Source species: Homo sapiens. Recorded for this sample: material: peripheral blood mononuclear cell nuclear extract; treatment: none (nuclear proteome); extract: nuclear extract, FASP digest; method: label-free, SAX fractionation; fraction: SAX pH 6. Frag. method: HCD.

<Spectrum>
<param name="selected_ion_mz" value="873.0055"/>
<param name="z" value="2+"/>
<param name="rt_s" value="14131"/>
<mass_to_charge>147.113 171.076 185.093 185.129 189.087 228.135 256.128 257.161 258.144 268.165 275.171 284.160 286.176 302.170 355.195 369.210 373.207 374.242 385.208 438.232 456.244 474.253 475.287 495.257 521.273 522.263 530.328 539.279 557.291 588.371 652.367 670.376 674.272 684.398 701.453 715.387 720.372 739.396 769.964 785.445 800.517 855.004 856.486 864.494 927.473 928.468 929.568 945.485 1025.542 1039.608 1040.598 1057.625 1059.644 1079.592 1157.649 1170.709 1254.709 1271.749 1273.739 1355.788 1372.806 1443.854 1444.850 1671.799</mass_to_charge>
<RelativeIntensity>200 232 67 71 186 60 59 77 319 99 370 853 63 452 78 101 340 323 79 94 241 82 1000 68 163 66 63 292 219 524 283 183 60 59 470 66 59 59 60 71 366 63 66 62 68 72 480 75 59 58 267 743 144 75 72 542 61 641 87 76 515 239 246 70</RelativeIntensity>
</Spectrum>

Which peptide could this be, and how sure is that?
STLATTLQEVLLTVQK 99%

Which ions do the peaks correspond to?
y1: 147.11
y2: 275.17
y3: 374.24
y4: 475.29
y5: 588.37
y6: 701.45
y7: 800.52
y8: 929.57
y9: 1057.63
y10: 1170.71
y11: 1271.75
y12: 1372.81
y13: 1443.85
b2: 189.09
b3: 302.17
b4: 373.21
b5: 474.25
b9: 945.49
b11: 1157.65
y2-H2O: 257.16
y2-NH3: 258.14
y9-H2O: 1039.61
y9-NH3: 1040.60
y12-NH3: 1355.79
y14-H2O²⁺: 769.96
b2-H2O: 171.08
b3-H2O: 284.16
b4-H2O: 355.20
b5-H2O: 456.24
b6-H2O: 557.29
b7-H2O: 670.38
b9-H2O: 927.47
b9-NH3: 928.47
precursor-NH3²⁺: 864.49
int(LA): 185.13
int(VQ): 228.14
int(TLA-H2O): 268.17
int(TLA): 286.18
y13+i: 1444.85

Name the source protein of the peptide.
Granzyme H (GZMH, P20718), residues 153 to 168.

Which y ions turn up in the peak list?
y1, y2, y3, y4, y5, y6, y7, y8, y9, y10, y11, y12 and y13.